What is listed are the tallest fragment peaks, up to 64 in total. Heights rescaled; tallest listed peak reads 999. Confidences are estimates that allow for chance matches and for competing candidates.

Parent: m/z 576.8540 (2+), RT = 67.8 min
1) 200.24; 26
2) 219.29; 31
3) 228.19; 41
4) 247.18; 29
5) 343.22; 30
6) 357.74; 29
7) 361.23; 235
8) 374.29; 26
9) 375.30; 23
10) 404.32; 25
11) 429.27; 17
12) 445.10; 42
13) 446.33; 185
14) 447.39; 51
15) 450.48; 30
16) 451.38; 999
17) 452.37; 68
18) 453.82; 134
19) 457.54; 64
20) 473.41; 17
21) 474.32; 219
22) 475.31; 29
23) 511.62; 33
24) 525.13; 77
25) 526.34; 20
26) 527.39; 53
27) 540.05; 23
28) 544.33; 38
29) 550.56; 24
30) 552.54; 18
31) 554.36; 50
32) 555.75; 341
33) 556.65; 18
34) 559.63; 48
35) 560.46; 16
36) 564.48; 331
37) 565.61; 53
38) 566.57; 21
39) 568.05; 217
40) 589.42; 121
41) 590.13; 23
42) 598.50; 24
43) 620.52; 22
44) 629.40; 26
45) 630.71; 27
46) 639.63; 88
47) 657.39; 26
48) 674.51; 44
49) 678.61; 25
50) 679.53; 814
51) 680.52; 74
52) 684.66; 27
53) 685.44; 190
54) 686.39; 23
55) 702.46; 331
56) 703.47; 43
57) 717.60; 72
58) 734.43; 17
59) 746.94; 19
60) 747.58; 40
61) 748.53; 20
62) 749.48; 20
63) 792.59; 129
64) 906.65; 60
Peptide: VFNIDLK[+304.2071]
Confidence in the match: 0.99
Modifications: a TMTpro tag on K7
Theoretical neutral mass: 1151.6875 Da
Error: +5.2 ppm
Bonds covered: 6 of 6
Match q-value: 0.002
Taxon: Homo sapiens
Order not fixed by the main ion series: none
Interpreted peaks: a2+ (219.29) | b2+ (247.18) | b3-H2O+ (343.22) | b3+ (361.23) | a4+ (446.33) | y1+ (451.38) | y1+ isotope (452.37) | y5++ (453.82) | b4+ (474.32) | b4+ isotope (475.31) | y6++ (527.39) | y2+ (564.48) | y2+ isotope (565.61) | precursor-H2O++ (568.05) | b5+ (589.42) | y3+ (679.53) | y3+ isotope (680.52) | b6-NH3+ (685.44) | b6-NH3+ isotope (686.39) | b6+ (702.46) | b6+ isotope (703.47) | y4+ (792.59) | y5+ (906.65)

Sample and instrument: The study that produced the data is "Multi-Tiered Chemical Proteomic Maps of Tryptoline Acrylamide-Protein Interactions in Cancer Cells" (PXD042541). The sample was taken from Homo sapiens. Sample conditions: strain: Ramos; material: cells. The proteins underwent trypsin digestion. Fragmentation was done with CID. The fragment scans are low resolution (about ±0.5 m/z).